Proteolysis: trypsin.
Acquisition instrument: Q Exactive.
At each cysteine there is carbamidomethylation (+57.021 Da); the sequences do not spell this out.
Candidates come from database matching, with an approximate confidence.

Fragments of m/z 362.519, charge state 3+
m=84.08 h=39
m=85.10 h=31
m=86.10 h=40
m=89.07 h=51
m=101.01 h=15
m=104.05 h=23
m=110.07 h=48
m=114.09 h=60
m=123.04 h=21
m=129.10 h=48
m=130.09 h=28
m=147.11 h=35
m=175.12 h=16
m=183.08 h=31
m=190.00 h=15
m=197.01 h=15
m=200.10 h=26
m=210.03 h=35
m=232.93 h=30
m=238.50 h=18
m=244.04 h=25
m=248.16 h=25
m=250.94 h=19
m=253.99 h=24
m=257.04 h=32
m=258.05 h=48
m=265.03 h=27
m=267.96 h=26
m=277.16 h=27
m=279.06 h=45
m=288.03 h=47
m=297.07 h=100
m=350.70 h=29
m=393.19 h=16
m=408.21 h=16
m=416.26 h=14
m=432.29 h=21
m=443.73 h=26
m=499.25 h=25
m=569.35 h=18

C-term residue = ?
K, that is, lysine.

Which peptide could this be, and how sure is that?
1. AQADMHALTK, 99%

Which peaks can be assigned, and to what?
147.11 [y1], 248.16 [y2], 432.29 [y4], 569.35 [y5], 350.70 [y6++], 408.21 [y7++], 443.73 [y8++], 200.10 [b2], 129.10 [y1-H2O], 130.09 [y1-NH3], 499.25 [y9-NH3++], 183.08 [b2-NH3], 84.08 [immonium K-NH3], 86.10 [immonium L/I], 104.05 [immonium M], 110.07 [immonium H]